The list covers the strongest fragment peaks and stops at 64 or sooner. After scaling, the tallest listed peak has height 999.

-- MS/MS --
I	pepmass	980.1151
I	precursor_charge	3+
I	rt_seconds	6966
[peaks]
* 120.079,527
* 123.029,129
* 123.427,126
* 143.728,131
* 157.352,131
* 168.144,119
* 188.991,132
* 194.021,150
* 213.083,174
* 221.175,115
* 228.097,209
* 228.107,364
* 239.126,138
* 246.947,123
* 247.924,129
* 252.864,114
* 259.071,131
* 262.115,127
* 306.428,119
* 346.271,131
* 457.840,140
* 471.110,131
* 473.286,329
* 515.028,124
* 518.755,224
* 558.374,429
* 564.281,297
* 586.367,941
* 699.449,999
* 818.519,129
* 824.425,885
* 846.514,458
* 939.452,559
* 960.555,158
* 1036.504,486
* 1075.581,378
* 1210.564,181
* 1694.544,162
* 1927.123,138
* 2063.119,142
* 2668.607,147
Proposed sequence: (+229.16)-VSGILFNDEM(+15.99)DDFSSPN(+0.98)FINQFR
How sure: 0.99
Other contenders: none close
Formula: C128[13C]4H193N30[15N]O43S
Monoisotopic mass: 2937.3694 Da
Mass error: -15.6 ppm
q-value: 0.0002
From protein: Glutathione hydrolase 1 proenzyme (Ggt1, Q60928)
Location: 411-433
Species: Mus musculus
Measured neutral mass: 2937.323 Da
Ions assigned: 564.281 -> y4; 824.425 -> y6 +FI; 939.452 -> y7 +N(+0.98); 1036.504 -> y8 +P; 518.755 -> y8(2+); 1210.564 -> y10 +SS; 473.286 -> b3 +(+229.16)-VSG; 586.367 -> b4 +I; 699.449 -> b5 +L; 846.514 -> b6 +F; 960.555 -> b7 +N; 1075.581 -> b8 +D; 558.374 -> a4; 818.519 -> a6; 213.083 -> int(PN(+0.98)); 262.115 -> int(FN); 120.079 -> imm F

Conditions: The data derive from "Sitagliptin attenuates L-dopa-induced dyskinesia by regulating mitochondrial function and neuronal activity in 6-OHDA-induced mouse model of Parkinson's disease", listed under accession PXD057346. The origin of the sample is Mus musculus. Conditions of this sample: run type: fraction series; material: striatum; mixed conditions: vehicle + L-dopa and sitagliptin + L-dopa; fraction: fraction 01. Digestion was done with trypsin. Spectra from Orbitrap Exploris 240, fragmentation method HCD.